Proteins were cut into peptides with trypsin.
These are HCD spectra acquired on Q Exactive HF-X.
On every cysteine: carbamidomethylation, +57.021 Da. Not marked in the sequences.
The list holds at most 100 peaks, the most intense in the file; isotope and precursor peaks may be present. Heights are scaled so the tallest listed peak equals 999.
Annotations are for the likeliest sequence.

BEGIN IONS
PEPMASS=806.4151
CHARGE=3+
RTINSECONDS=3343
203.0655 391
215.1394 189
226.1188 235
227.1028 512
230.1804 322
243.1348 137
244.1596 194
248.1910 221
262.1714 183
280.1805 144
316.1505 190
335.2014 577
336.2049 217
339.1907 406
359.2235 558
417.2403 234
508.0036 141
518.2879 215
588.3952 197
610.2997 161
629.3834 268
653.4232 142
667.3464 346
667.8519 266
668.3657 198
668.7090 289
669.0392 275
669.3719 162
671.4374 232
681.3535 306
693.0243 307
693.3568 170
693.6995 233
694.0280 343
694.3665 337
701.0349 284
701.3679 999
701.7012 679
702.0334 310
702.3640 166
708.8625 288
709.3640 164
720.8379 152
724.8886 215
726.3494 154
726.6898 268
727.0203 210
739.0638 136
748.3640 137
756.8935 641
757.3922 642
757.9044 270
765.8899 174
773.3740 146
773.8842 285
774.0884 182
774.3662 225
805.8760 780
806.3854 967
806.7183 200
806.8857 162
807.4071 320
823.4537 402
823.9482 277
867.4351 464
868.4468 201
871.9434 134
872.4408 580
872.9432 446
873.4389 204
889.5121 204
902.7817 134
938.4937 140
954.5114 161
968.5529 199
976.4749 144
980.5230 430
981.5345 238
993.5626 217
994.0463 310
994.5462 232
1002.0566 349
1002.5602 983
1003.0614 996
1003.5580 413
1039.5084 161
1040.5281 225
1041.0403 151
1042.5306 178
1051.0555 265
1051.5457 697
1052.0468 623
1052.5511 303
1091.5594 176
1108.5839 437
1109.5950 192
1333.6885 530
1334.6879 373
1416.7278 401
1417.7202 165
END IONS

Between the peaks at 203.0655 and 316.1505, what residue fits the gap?
Gap of 113.0850 observed, consistent with residue mass 113.0841 for leucine or isoleucine (L/I).

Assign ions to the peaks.
280.18,y2 +EK[Label:2H(4)]
417.24,y3 +H
518.29,y4 +T
681.35,y5 +Y
867.44,y6 +W
980.52,y7 +L
1108.58,y8 +Q
1333.69,y10 +PQ
667.35,y10++
872.44,y13++ +PK[Label:2H(4)]T[Phospho]
938.49,y14++ +K[Label:2H(4)]
1051.55,y16++ +PE
701.37,y16+++
739.06,y17+++ +I
203.07,b2 +SD
316.15,b3 +I
262.17,y2-H2O
1091.56,y8-NH3
610.30,y9-NH3++
1416.73,y11-H3PO4
708.86,y11-H3PO4++
823.45,y13-H3PO4++
889.51,y14-H3PO4++
1002.56,y16-H3PO4++
1042.53,y16-H2O++
359.22,internal-PEK[Label:2H(4)]
588.40,internal-PEK[Label:2H(4)]PK[Label:2H(4)]
667.85,y10++ M+1
701.70,y16+++ M+1
702.03,y16+++ M+2
702.36,y16+++ M+3
709.36,y11-H3PO4++ M+1
823.95,y13-H3PO4++ M+1
872.94,y13++ M+1
873.44,y13++ M+2
981.53,y7 M+1
1003.06,y16-H3PO4++ M+1
1003.56,y16-H3PO4++ M+2
1052.05,y16++ M+1
1052.55,y16++ M+2
1109.60,y8 M+1
1334.69,y10 M+1
1417.72,y11-H3PO4 M+1

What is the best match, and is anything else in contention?
1. SDIPEK[Label:2H(4)]PK[Label:2H(4)]T[Phospho]PQQLWYTHEK[Label:2H(4)], probability 0.99